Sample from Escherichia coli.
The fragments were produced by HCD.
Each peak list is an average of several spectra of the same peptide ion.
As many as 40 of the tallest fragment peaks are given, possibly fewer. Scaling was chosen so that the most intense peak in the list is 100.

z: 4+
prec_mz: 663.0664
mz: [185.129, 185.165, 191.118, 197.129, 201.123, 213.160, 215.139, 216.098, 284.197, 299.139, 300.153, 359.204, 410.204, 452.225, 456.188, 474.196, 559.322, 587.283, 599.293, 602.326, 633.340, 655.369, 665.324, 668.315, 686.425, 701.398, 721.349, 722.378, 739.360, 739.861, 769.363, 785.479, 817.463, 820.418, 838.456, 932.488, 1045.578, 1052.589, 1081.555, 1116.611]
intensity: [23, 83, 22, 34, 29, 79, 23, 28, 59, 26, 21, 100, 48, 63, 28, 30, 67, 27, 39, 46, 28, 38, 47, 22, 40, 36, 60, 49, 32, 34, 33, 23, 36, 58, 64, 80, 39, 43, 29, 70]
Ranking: {"E(-18.01)FNTIAVDDGIAMGHGGM(+15.99)LYSLPSR": "30%", "E(-18.01)FNTIAVDDGIAM(+15.99)GHGGMLYSLPSR": "30%"}
Labelled peaks, assuming the first:
359.20	y3
559.32	y5
722.38	y6
474.20	b4
587.28	b5
817.46	y7-18
456.19	b4-18
284.20	internal IAV